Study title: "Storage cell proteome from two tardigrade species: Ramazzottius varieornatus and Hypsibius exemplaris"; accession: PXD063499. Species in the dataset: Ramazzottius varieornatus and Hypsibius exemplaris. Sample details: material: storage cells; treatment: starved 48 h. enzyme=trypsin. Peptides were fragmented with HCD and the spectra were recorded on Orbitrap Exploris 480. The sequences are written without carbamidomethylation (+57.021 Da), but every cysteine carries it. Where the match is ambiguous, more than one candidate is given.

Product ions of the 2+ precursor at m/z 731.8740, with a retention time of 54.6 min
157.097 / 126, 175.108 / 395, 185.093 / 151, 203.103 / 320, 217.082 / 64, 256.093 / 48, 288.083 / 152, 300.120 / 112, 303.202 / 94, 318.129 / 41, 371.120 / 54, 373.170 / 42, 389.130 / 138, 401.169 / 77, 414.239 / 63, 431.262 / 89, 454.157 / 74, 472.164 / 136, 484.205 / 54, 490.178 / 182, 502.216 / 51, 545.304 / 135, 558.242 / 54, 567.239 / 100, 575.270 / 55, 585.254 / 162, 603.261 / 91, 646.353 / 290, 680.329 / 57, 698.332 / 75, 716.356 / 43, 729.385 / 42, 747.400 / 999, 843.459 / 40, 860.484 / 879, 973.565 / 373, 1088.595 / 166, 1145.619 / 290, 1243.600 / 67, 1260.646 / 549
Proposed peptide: TTDGDLLTTNQGVK, probability 99%
Mods: none; Calculated monoisotopic mass: 1461.7311 Da; Mass error: +1.6 ppm; Explained intensity: 91%; Bond coverage: 10 of 13; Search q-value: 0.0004; Organism: Hypsibius exemplaris; Residues whose order the peaks leave open: G12-K14
Interpreted peaks:
157.10 → internal-GV
175.11 → a2
185.09 → b2-H2O
203.10 → b2
217.08 → internal-TD
288.08 → internal-DGD
300.12 → b3-H2O
303.20 → y3
318.13 → b3
389.13 → internal-TDGD
401.17 → internal-DGDL
414.24 → y4-NH3
431.26 → y4
472.16 → b5-H2O
490.18 → b5
545.30 → y5
575.27 → a6
585.25 → b6-H2O
603.26 → b6
646.35 → y6
698.33 → b7-H2O
729.39 → y7-H2O
747.40 → y7
843.46 → y8-NH3
860.48 → y8
973.57 → y9
1088.60 → y10
1145.62 → y11
1260.65 → y12